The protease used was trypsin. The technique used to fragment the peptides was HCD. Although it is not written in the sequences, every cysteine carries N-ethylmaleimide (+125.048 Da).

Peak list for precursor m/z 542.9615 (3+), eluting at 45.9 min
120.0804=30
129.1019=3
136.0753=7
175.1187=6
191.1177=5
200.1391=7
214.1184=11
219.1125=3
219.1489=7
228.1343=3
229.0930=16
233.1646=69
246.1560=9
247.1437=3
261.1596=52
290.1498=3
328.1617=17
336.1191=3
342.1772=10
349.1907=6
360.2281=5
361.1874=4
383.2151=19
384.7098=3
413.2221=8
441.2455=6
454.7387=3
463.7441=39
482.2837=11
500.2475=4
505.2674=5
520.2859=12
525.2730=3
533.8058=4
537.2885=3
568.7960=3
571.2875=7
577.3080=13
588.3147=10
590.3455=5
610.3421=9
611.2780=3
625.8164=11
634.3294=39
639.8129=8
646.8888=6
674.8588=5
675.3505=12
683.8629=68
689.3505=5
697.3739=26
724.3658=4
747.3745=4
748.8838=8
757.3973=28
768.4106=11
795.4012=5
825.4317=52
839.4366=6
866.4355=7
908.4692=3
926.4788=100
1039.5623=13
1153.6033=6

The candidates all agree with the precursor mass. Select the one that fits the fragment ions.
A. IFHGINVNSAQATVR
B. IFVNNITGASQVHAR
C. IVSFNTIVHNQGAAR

Result: B, IFVNNITGASQVHAR. b and y ions matched in the spectrum: 4 for A, 23 for B and 3 for C.

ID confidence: very strong, 99%
Fragment matches: immonium F 120.08, y1 175.12, internal-NI-28 200.14, internal-VN 214.12, internal-FV-28 219.15, internal-NI 228.13, internal-NN 229.09, a2 233.16, y2 246.16, internal-FV 247.14, b2 261.16, internal-VNN 328.16, internal-NNI 342.18, y6(2+) 349.19, b3 360.23, internal-FVN 361.19, y3 383.22, y7(2+) 384.71, y8(2+) 413.22, internal-VNNI 441.25, y9-18(2+) 454.74, y9(2+) 463.74, y4 482.28, y14(3+) 505.27, y10(2+) 520.29, precursor-17(3+) 537.29, y11-17(2+) 568.80, b5-17 571.29, y11(2+) 577.31, b5 588.31, y5 610.34, y12-17(2+) 625.82, y12(2+) 634.33, y13-18(2+) 674.86, y13-17(2+) 675.35, y13(2+) 683.86, y6 697.37, y14-17(2+) 748.88, y14(2+) 757.40, y7 768.41, y8 825.43, y9-18 908.47, y9 926.48, y10 1039.56, y11 1153.60